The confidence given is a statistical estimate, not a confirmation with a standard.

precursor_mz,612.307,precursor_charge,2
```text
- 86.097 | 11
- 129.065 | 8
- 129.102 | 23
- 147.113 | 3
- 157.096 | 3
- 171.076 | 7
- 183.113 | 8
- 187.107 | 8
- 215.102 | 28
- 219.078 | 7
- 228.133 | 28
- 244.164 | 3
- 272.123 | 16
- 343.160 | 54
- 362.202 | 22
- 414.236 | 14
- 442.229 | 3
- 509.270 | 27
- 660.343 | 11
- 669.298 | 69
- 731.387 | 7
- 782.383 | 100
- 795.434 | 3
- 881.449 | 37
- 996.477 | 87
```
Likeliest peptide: AGVDVLC[Carbamidomethyl]FGGTK
How sure: 99%
Lower-ranked matches: n/a
Molecular formula: C53H86N14O17S; From protein: L-threonine aldolase (ltaE, Q88R13); Measured neutral mass: 1222.599 Da; Order taken from the database: A1-G2, G9-T11
Annotation:
```text
- 86.097 | 11 [immonium L/I]
- 129.065 | 8 [b2]
- 129.102 | 23 [y1-H2O]
- 147.113 | 3 [y1]
- 157.096 | 3 [internal GV]
- 171.076 | 7 [?]
- 183.113 | 8 [?]
- 187.107 | 8 [internal VD-CO]
- 215.102 | 28 [internal VD]
- 219.078 | 7 [?]
- 228.133 | 28 [b3]
- 244.164 | 3 [?]
- 272.123 | 16 [internal GVD]
- 343.160 | 54 [b4]
- 362.202 | 22 [y4]
- 414.236 | 14 [a5]
- 442.229 | 3 [b5]
- 509.270 | 27 [y5]
- 660.343 | 11 [?]
- 669.298 | 69 [y6]
- 731.387 | 7 [?]
- 782.383 | 100 [y7]
- 795.434 | 3 [?]
- 881.449 | 37 [y8]
- 996.477 | 87 [y9]
```

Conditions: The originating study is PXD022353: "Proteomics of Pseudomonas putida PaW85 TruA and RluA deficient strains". Source organism: Pseudomonas putida KT2440. Sample details: strain: PaW85 (KT2440 isogenic); material: whole cells; genotype: truA deletion; medium: M9 glucose + casamino acids; time: mid-log phase. Protein cleavage by trypsin. Run on LTQ Orbitrap XL.